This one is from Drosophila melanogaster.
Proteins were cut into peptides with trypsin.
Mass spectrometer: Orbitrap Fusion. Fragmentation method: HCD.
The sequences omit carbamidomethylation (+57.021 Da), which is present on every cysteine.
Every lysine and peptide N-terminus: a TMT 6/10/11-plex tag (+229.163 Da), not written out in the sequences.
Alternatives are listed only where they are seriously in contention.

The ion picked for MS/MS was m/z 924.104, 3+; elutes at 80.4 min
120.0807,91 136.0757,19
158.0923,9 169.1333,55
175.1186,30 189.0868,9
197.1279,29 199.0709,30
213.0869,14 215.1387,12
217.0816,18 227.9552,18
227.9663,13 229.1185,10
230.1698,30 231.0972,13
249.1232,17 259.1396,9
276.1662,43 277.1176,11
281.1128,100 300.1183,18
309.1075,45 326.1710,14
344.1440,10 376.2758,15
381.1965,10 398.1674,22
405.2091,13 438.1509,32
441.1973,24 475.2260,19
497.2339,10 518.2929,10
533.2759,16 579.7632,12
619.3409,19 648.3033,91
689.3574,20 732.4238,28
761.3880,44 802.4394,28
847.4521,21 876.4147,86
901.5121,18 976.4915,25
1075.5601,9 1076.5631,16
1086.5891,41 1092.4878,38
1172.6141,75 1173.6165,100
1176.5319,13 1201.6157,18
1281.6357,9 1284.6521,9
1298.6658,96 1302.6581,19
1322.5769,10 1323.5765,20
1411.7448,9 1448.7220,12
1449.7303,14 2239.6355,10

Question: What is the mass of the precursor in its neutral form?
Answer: In daltons, 2769.290, from (m/z − 1.00728) × 3.

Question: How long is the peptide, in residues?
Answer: 22 residues long.

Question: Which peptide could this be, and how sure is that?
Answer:
1. SSEDLDTDTEFEPVEDLTLETR (prob. 99%)

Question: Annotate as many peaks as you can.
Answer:
1173.62,y10 13C
120.08,imm. F
648.30,b4
876.41,b6
1172.61,y10
761.39,b5
276.17,y2
1092.49,b8
230.17,tag ion
175.12,y1
732.42,y6
976.49,y8
441.20,int(PVED)
847.45,y7
619.34,y5
533.28,b3
326.17,int(EPV)
1449.73,y12 13C
405.21,y3
1448.72,y12
1322.58,b10
344.14,int(DLD)
518.29,y4
158.09,y1-NH3
1075.56,y9
259.14,y2-NH3